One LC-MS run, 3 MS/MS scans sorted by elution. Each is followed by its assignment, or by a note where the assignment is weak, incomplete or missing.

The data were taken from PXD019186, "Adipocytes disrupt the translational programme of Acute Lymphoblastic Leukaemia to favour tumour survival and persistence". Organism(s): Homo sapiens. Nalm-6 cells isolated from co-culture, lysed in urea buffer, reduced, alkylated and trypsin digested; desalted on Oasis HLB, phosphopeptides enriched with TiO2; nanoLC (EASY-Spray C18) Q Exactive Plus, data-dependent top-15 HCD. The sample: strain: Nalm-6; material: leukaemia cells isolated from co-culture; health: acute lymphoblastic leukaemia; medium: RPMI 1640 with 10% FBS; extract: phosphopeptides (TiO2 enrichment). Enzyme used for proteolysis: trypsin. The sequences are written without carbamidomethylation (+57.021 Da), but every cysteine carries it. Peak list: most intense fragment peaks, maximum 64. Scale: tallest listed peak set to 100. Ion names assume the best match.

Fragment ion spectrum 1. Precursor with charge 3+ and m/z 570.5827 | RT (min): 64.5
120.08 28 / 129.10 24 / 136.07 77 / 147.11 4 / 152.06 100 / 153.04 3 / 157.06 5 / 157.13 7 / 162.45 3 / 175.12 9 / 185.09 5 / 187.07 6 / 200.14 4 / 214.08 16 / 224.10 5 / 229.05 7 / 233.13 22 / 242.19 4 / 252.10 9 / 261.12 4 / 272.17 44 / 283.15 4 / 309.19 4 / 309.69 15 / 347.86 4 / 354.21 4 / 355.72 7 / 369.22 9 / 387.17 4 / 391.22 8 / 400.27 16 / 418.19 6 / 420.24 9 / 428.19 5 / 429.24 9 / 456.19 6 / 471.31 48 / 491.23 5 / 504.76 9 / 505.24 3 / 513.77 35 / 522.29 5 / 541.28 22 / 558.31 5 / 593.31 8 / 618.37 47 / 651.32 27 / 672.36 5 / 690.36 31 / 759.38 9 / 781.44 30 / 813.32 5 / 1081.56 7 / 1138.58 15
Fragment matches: -
Match: unknown

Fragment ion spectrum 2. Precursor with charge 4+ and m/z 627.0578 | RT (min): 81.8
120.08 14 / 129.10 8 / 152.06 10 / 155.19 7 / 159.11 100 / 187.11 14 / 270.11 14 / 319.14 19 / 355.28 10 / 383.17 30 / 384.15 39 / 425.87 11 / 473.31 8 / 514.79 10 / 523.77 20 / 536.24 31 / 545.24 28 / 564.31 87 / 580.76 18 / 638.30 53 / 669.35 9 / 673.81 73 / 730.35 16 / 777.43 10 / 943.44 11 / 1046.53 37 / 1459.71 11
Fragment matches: -
Match: unknown

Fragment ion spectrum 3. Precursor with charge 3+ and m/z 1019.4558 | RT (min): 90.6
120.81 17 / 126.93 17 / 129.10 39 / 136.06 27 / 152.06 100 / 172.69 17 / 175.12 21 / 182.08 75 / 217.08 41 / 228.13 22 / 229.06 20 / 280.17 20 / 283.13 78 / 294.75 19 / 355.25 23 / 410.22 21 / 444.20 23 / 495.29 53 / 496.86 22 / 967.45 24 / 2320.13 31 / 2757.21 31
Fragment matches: -
Match: unassigned